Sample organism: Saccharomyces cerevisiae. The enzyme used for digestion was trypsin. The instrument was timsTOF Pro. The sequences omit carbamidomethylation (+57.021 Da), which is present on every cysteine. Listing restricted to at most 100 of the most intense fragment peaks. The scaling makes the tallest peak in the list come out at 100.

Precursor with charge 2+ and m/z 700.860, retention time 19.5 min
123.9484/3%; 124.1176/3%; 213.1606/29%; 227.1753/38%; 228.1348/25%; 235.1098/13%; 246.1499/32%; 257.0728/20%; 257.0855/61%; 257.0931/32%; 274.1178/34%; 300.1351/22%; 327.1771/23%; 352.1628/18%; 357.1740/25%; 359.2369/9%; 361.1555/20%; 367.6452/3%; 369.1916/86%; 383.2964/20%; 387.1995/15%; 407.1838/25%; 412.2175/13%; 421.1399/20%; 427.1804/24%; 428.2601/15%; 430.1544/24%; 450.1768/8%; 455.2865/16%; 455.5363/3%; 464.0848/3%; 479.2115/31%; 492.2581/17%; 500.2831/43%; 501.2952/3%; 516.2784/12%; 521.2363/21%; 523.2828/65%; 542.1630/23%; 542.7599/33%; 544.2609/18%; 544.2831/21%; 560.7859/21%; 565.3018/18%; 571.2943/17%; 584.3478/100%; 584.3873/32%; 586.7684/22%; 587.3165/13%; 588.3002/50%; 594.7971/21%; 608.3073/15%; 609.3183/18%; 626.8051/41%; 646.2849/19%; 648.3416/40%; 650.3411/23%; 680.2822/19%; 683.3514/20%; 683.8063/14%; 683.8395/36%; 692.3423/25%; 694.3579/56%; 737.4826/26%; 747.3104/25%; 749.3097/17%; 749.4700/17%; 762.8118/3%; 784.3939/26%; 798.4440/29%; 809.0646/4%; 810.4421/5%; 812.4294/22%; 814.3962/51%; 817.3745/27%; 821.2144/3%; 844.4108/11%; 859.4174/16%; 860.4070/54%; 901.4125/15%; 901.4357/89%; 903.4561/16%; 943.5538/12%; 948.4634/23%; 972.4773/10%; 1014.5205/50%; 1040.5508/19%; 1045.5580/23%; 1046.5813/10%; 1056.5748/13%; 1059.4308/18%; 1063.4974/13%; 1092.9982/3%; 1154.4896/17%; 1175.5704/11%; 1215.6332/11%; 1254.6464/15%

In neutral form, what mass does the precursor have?
1399.705 Da, where the mass equals 2 times (m/z − 1.00728).

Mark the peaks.
y3 +IAR 359.2369 | y5 +PQ 584.3478 | y7 +DD 814.3962 | y8 +S 901.4357 | y9 +L 1014.5205 | b2 +WS 274.1178 | b3 +L 387.1995 | b4 +L 500.2831 | b5 +S 587.3165 | b7 +DD 817.3745 | b3-H2O 369.1916 | p-NH3++ 692.3423

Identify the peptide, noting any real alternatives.
WSLLSDDPQIAR 99%

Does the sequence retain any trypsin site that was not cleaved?
Missed cleavages: none.

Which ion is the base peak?
m/z 584.3478, ion y5, the last 5 residues (PQIAR), charge 1+.